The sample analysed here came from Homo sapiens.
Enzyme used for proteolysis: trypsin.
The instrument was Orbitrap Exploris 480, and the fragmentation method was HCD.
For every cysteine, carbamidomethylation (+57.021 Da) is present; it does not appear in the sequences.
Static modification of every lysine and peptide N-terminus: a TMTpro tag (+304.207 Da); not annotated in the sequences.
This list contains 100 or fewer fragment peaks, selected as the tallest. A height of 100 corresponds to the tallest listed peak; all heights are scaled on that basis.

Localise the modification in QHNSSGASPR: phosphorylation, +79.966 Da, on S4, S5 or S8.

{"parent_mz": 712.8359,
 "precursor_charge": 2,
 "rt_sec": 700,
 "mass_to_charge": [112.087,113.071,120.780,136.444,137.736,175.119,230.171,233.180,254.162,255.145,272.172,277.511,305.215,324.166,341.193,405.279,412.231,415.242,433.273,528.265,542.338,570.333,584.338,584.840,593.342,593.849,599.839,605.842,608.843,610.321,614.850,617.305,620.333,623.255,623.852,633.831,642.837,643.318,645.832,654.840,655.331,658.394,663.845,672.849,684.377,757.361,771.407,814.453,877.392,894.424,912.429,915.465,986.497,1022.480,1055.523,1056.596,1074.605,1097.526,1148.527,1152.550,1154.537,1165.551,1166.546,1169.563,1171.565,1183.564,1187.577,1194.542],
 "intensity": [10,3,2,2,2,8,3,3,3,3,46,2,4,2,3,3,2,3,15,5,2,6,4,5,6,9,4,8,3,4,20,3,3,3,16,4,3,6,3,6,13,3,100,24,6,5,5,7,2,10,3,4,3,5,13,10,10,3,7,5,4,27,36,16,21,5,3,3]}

The modification is assigned to S8: QHNSSGAS[Phospho]PR. Putting the modification on S8 matches b6 at 915.465 and b7 at 986.497; putting it on S5 does not. b4 at 771.407, b6 at 915.465 and b7 at 986.497 can be explained by S8 but not by S4.

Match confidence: confident
Marked peaks:
mz,ion
175.12,y1
272.17,y2
433.27,b1
570.33,b2
684.38,b3
771.41,b4
915.47,b6
986.50,b7
254.16,y2-H2O
255.15,y2-NH3
341.19,y3-H3PO4
412.23,y4-H3PO4
643.32,y7-H3PO4
757.36,y8-H3PO4
894.42,y9-H3PO4
1055.52,b8-H3PO4
528.27,b8-H3PO4++
405.28,a1
542.34,a2
663.85,p-H3PO4++
112.09,immonium R-NH3
305.22,intact tag